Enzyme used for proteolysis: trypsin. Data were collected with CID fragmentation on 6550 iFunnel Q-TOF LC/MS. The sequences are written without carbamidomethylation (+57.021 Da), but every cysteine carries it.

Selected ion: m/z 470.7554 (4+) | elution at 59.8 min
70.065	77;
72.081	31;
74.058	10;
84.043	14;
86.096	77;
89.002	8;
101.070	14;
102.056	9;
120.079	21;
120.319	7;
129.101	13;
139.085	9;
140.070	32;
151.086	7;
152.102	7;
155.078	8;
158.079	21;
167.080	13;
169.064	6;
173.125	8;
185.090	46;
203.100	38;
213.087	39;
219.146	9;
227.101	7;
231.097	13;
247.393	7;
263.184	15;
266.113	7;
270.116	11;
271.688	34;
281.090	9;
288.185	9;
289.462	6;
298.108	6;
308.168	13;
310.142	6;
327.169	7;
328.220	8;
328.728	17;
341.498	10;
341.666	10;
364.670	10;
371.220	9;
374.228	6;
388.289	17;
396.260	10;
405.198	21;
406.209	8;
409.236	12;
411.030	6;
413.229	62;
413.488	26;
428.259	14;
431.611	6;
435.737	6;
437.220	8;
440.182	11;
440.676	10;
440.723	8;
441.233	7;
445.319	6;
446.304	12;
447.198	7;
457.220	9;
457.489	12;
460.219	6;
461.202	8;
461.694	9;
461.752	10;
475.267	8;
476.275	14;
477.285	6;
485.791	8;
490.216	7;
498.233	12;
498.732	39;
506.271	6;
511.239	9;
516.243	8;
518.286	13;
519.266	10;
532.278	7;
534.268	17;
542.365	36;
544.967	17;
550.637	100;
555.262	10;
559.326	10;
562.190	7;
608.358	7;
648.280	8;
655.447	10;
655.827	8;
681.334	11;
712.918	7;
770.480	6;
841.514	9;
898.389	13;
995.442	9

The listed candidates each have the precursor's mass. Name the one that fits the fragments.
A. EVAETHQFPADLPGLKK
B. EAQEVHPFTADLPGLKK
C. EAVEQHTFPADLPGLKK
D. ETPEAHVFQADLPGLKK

D - ETPEAHVFQADLPGLKK.

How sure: 0.99
Ion assignments: 70.065 is immonium P, 72.081 is immonium V, 84.043 is immonium E-H2O, 86.096 is immonium L/I, 101.070 is immonium Q, 102.056 is a1, 120.079 is immonium F, 129.101 is y1-H2O, 203.100 is a2, 213.087 is b2-H2O, 231.097 is b2, 271.688 is y5++, 310.142 is b3-H2O, 388.289 is y3, 396.260 is PGLK internal, 413.229 is y15++++, 445.319 is y4, 475.267 is y13+++, 511.239 is b9-H2O++, 518.286 is y14+++, 534.268 is PEAHV internal, 542.365 is y5, 550.637 is y15+++, 608.358 is y11++, 655.447 is y6, 681.334 is PEAHVF internal, 770.480 is y7, 841.514 is y8